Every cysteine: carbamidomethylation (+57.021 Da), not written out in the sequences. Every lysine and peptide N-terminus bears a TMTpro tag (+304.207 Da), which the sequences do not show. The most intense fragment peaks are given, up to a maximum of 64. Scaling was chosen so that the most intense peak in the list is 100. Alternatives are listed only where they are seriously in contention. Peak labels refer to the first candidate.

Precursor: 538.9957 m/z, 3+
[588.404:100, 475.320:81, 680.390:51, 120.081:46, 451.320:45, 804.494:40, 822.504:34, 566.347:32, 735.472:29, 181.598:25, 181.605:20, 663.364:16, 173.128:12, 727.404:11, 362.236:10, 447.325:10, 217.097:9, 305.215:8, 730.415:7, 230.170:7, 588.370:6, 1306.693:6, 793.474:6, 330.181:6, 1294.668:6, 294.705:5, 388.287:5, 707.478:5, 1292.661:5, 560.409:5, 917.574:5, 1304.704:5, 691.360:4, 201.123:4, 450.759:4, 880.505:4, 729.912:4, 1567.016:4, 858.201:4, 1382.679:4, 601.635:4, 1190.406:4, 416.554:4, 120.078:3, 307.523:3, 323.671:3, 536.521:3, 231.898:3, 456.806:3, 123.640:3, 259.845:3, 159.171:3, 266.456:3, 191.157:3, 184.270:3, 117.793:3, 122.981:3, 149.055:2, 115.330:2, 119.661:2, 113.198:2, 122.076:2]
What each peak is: 451.320 [y1 +K], 566.347 [y2 +D], 680.390 [y3 +N], 793.474 [y4 +L], 880.505 [y5 +S], 362.236 [b1 +G], 475.320 [b2 +I], 588.404 [b3 +I], 735.472 [b4 +F], 822.504 [b5 +S], 663.364 [y3-NH3], 804.494 [b5-H2O], 917.574 [b6-H2O], 447.325 [a2], 560.409 [a3], 707.478 [a4], 173.128 [internal SL-CO], 201.123 [internal SL], 120.081 [Imm-F], 305.215 [whole tag]
Possible peptides:
  GIIFSLNDK, 0.99
Calculated monoisotopic mass: 1613.9638 Da; Error: +0.9 ppm; Protein: Cullin-associated NEDD8-dissociated protein 1 (Cand1, Q6ZQ38); Protein positions: 479-487; Species: Mus musculus; Neutral mass: 1613.965 Da; Termini: one end was not made by the enzyme; Order not fixed by the main ion series: none

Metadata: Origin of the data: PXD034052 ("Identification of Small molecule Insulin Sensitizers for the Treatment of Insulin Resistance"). Species sampled: Mus musculus. Conditions of this sample: multiplex: pooled TMTpro-16plex channels of mixed experimental conditions. Proteolysis was carried out with trypsin. The peptide ions were fragmented by HCD; the mass spectrometer was Orbitrap Eclipse.